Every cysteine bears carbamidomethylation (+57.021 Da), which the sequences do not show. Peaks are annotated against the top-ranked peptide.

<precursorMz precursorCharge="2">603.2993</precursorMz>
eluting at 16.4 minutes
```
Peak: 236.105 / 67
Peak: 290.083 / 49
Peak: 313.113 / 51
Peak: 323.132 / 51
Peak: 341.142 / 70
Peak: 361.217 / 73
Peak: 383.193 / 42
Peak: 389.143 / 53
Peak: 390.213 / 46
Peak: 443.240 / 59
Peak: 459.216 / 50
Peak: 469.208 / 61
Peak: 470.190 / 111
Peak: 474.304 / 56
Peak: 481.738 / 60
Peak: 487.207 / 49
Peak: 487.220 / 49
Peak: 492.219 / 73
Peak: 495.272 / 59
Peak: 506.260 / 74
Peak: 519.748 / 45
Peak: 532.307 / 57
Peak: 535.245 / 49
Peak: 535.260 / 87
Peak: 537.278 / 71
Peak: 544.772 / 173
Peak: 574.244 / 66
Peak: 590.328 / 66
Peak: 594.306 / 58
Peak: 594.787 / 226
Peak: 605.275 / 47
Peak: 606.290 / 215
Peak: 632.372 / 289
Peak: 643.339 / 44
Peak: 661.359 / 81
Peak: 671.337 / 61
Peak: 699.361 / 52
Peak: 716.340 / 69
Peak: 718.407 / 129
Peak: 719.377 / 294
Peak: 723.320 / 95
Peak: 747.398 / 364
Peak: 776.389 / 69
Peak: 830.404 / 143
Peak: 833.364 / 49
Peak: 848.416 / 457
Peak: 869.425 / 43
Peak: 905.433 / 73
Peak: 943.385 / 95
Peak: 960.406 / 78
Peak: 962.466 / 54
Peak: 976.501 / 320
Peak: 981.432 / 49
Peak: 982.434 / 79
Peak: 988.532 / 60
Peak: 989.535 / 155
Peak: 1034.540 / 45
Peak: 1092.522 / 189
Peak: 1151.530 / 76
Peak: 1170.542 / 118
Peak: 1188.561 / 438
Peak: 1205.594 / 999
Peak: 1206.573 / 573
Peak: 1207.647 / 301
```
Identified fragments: y4+ (535.26) | y5+ +A (606.29) | y6+ +L (719.38) | y7+ +E (848.42) | y8+ +K (976.50) | b4+ (487.22) | b6+ +LA (671.34) | b8+ +CE (960.41) | y7-H2O+ (830.40) | y9-NH3++ (537.28) | b3-NH3+ (341.14) | b4-H2O+ (469.21) | b4-NH3+ (470.19) | b8-NH3+ (943.39) | a6+ (643.34) | precursor-NH3++ (594.79)
Possible sequences:
* DNKELACEVK	0.99
Chemical formula: C49H84N14O19S
Mass error: +6.8 ppm
Share of listed intensity explained: 29%
Bond coverage: 6 of 9
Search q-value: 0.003
Protein: Myosin-10 (Myh10, Q61879)
Specificity: one end was not made by the enzyme
Stretches of unproven order: D1-N2, C7-E8, V9-K10

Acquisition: The sample originates from Mus musculus. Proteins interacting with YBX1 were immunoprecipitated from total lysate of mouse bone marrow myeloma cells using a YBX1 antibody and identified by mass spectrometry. The sample: material: bone marrow myeloma cells; treatment: immunoprecipitation with anti-YBX1 antibody; extract: YBX1 immunoprecipitate, in-gel trypsin digest. The proteins underwent trypsin digestion. Acquired on Q Exactive HF with CID.